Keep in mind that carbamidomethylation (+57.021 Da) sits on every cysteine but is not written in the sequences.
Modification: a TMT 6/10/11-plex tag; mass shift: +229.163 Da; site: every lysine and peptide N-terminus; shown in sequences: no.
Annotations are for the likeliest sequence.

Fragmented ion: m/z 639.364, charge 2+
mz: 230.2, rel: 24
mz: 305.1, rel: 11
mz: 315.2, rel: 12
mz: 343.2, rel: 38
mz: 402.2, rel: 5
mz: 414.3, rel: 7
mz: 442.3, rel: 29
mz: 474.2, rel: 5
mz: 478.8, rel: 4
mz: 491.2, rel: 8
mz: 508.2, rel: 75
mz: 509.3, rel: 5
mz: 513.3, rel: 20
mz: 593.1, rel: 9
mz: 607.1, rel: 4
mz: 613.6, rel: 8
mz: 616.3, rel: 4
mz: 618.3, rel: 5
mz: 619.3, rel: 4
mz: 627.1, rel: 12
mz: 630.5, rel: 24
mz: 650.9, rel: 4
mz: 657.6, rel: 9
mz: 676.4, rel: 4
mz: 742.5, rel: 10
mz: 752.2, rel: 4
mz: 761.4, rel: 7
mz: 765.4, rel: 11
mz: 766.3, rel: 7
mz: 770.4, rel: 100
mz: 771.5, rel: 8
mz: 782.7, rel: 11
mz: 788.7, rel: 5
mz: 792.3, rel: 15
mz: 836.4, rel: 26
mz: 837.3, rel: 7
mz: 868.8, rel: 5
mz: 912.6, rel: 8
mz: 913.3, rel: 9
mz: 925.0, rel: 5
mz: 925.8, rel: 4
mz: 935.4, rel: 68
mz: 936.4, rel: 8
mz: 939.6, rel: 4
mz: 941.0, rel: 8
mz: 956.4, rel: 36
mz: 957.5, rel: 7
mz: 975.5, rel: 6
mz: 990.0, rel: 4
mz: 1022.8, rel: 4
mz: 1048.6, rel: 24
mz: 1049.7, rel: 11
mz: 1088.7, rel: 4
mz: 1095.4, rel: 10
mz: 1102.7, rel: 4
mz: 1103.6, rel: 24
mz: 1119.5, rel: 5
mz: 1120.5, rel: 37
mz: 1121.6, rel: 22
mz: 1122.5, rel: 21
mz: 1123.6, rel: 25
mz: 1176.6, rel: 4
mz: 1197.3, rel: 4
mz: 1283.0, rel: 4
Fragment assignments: 508.2 = y3; 765.4 = y5; 836.4 = y6; 935.4 = y7; 343.2 = b1; 442.3 = b2; 513.3 = b3; 770.4 = b5; 956.4 = b6; 1103.6 = b7; 305.1 = y2-NH3; 491.2 = y3-NH3; 939.6 = b6-NH3; 315.2 = a1; 414.3 = a2; 742.5 = a5; 630.5 = precursor-H2O^2; 509.3 = y3+i; 771.5 = b5+i; 837.3 = y6+i; 936.4 = y7+i; 957.5 = b6+i
Peptide matches:
- LVAQEWFR (confident)
PTMs: only the fixed ones
Molecular formula: C58[13C]4H93N14[15N]O14
Theoretical neutral mass: 1276.7131 Da
Protein: KN motif and ankyrin repeat domain-containing protein 3 (KANK3, Q6NY19)
Residues: 578-585
Protein's organism: Homo sapiens
Precursor neutral mass: 1276.713 Da

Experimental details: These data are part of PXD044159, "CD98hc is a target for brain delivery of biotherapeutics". Material from Homo sapiens was analysed. Proteins were digested with trypsin. Fragmentation: CID; instrument: Orbitrap Fusion. Fragment tolerance: 0.5 m/z.